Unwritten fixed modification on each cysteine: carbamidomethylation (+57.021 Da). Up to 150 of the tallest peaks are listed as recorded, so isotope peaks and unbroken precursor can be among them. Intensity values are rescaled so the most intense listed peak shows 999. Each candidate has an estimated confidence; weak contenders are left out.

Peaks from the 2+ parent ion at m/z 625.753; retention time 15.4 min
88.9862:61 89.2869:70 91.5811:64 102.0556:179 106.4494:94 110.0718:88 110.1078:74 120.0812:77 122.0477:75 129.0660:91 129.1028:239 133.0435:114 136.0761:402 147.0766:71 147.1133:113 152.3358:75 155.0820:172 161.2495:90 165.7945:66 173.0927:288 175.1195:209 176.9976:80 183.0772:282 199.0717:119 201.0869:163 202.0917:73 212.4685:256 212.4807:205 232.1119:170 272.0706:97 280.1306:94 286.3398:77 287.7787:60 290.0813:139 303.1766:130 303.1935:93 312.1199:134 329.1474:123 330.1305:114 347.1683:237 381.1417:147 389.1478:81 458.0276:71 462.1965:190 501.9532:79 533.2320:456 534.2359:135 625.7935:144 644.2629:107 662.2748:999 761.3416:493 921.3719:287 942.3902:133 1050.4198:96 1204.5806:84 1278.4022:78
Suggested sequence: EAECVEADS(fo)GR
Confidence: probable
PTMs: formylation on S9
Elemental formula: C47H75N15O23S
Calculated mass: 1249.4881 Da
Cleavages seen: 8 of 10
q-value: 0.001
What each peak is: {"102.0556": "a1", "133.0435": "immonium C(cam)", "173.0927": "a2", "175.1195": "y1", "183.0772": "b2-H2O", "201.0869": "b2", "272.0706": "internal EC-H2O", "290.0813": "internal EC", "312.1199": "b3-H2O", "330.1305": "b3", "347.1683": "y3", "389.1478": "internal ECV", "462.1965": "y4", "533.2320": "y5", "534.2359": "y5 iso1", "644.2629": "y6-H2O", "662.2748": "y6", "761.3416": "y7", "921.3719": "y8", "1050.4198": "y9"}

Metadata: Digested with trypsin. Mass spectrometer: Q Exactive HF. Fragmentation method: HCD.